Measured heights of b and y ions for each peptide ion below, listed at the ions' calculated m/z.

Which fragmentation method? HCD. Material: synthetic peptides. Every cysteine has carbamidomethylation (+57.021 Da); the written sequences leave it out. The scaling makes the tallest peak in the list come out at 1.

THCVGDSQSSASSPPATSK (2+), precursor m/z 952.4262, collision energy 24
234.145:0.210 [y2]  239.114:0.700 [b2]  335.193:0.130 [y3]  399.145:0.330 [b3]  498.213:0.400 [b4]
503.282:0.130 [y5]  600.335:1.000 [y6]  670.261:0.200 [b6]  687.367:0.190 [y7]  833.373:0.270 [y17(2+)]
885.352:0.190 [b8]  901.902:0.320 [y18(2+)]  932.468:0.160 [y10]  972.384:0.180 [b9]  1019.500:0.310 [y11]
1130.453:0.150 [b11]  1217.485:0.130 [b12]  1234.591:0.200 [y13]  1304.517:0.440 [b13]  1406.639:0.410 [y15]
1505.708:0.250 [y16]  1665.738:0.410 [y17]

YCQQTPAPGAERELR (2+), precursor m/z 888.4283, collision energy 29
175.119:0.720 [y1]  288.203:1.000 [y2]  324.101:0.300 [b2]  452.160:0.100 [b3]  548.299:0.410 [y10(2+)]
573.347:0.300 [y4]  580.218:0.150 [b4]  598.823:0.330 [y11(2+)]  681.266:0.390 [b5]  726.881:0.120 [y13(2+)]
806.897:0.120 [y14(2+)]  849.356:0.120 [b7]  1095.591:0.590 [y10]  1488.654:0.480 [b13]

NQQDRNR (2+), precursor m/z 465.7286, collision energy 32
175.119:1.000 [y1]  243.109:0.983 [b2]  280.649:0.067 [y4(2+)]  289.162:0.683 [y2]  344.678:0.200 [y5(2+)]
371.167:0.167 [b3]  408.707:0.367 [y6(2+)]  445.263:1.000 [y3]  486.194:0.400 [b4]  560.290:0.133 [y4]
642.295:0.283 [b5]  688.349:0.150 [y5]  756.338:0.517 [b6]

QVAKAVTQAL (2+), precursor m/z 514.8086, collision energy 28
132.102:1.000 [y1]  203.139:0.800 [y2]  228.134:0.180 [b2]  299.171:0.060 [b3]  331.198:0.090 [y3]
413.743:0.110 [b8(2+)]  432.245:0.220 [y4]  449.261:0.190 [b9(2+)]  498.303:0.120 [b5]  597.372:0.150 [b6]
698.420:0.140 [b7]  730.446:0.090 [y7]  801.483:0.660 [y8]  826.478:0.300 [b8]  897.515:0.190 [b9]
900.551:0.120 [y9]

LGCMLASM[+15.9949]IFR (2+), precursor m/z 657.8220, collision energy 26
171.113:0.030 [b2]  175.119:0.100 [y1]  322.187:0.130 [y2]  331.143:0.540 [b3]  435.271:0.090 [y3]
462.184:0.250 [b4]  572.769:0.270 [y9(2+)]  575.268:0.180 [b5]  582.307:0.090 [y4]  601.280:0.070 [y10(2+)]
646.305:0.110 [b6]  669.339:0.540 [y5]  740.376:1.000 [y6]  853.460:0.720 [y7]  880.373:0.020 [b8]
984.501:0.460 [y8]  993.457:0.040 [b9]  1140.525:0.040 [b10]  1144.531:0.050 [y9]  1201.553:0.130 [y10]

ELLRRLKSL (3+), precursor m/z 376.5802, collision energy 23
132.102:0.180 [y1]  219.134:0.090 [y2]  308.711:0.010 [y5(2+)]  334.714:0.040 [b5(2+)]  347.229:0.020 [y3]
386.761:0.020 [y6(2+)]  391.256:0.030 [b6(2+)]  443.303:0.220 [y7(2+)]  455.303:0.590 [b7(2+)]  460.313:0.020 [y4]
498.819:1.000 [b8(2+)]  499.845:0.190 [y8(2+)]

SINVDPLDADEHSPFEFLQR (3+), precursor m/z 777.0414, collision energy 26
175.119:0.020 [y1]  201.123:0.210 [b2]  315.166:0.290 [b3]  414.235:0.060 [b4]  529.262:0.040 [b5]
563.330:0.030 [y4]  645.317:0.020 [y10(2+)]  702.831:0.020 [y11(2+)]  738.349:0.060 [y12(2+)]  795.863:0.070 [y13(2+)]
852.405:0.040 [y14(2+)]  900.931:1.000 [y15(2+)]  936.494:0.130 [y7]  958.445:0.660 [y16(2+)]  1007.979:0.190 [y17(2+)]
1013.973:0.020 [b18(2+)]  1023.526:0.090 [y8]  1065.000:0.470 [y18(2+)]  1160.585:0.040 [y9]  1289.627:0.030 [y10]
1404.654:0.020 [y11]  1475.691:0.010 [y12]

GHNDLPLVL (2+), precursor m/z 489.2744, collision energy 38
132.102:0.240 [y1]  195.088:0.200 [b2]  231.170:0.180 [y2]  269.124:0.020 [b5(2+)]  309.131:0.080 [b3]
317.651:0.160 [b6(2+)]  424.158:0.510 [b4]  537.242:1.000 [b5]  634.294:0.280 [b6]  747.378:0.240 [b7]
846.447:0.020 [b8]

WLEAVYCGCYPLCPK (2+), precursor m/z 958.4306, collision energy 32
147.113:0.060 [y1]  244.166:0.360 [y2]  300.171:0.510 [b2]  404.196:0.360 [y3]  429.213:0.440 [b3]
500.250:0.330 [b4]  517.280:0.040 [y4]  577.743:0.030 [y9(2+)]  599.319:0.140 [b5]  614.333:1.000 [y5]
762.382:0.030 [b6]  777.396:0.200 [y6]  937.427:0.090 [y7]  994.448:0.430 [y8]  1154.479:0.450 [y9]
1317.542:0.660 [y10]  1416.611:0.160 [y11]  1487.648:0.110 [y12]  1616.691:0.080 [y13]

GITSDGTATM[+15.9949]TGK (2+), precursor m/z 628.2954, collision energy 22
147.113:0.010 [y1]  171.113:0.230 [b2]  204.134:0.060 [y2]  272.160:0.260 [b3]  305.182:0.090 [y3]
359.193:0.040 [b4]  452.217:0.070 [y4]  474.219:0.140 [b5]  492.719:0.040 [y10(2+)]  531.241:0.040 [b6]
543.243:1.000 [y11(2+)]  553.265:0.160 [y5]  624.302:0.210 [y6]  632.289:0.050 [b7]  703.326:0.040 [b8]
725.350:0.100 [y7]  782.371:0.390 [y8]  804.373:0.020 [b9]  897.398:0.310 [y9]  951.409:0.030 [b10]
984.430:0.410 [y10]  1052.456:0.030 [b11]  1085.478:0.340 [y11]

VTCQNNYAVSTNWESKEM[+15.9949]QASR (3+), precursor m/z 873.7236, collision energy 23
201.123:0.250 [b2]  361.154:0.062 [b3]  489.213:0.125 [b4]  717.298:0.062 [b6]  737.325:0.062 [y6]
741.836:0.062 [y12(2+)]  785.352:0.688 [y13(2+)]  834.886:0.500 [y14(2+)]  870.404:0.937 [y15(2+)]  951.936:0.625 [y16(2+)]
1008.958:0.437 [y17(2+)]  1065.979:1.000 [y18(2+)]  1130.008:0.625 [y19(2+)]  1210.024:0.625 [y20(2+)]

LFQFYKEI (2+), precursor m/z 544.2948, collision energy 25
132.102:0.200 [y1]  261.160:0.640 [b2]  389.239:0.440 [y3]  414.219:0.210 [y6(2+)]  478.747:0.080 [b7(2+)]
487.753:0.170 [y7(2+)]  536.287:0.090 [b4]  552.303:0.330 [y4]  699.371:0.740 [y5]  827.445:1.000 [b6]
956.488:0.250 [b7]  974.498:0.330 [y7]

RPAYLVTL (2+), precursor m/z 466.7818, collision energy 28
132.102:0.240 [y1]  233.150:0.640 [y2]  301.176:0.040 [b5(2+)]  325.198:0.010 [b3]  350.711:0.030 [b6(2+)]
401.235:0.140 [b7(2+)]  488.262:0.120 [b4]  601.346:0.500 [b5]  700.414:1.000 [b6]  801.462:0.320 [b7]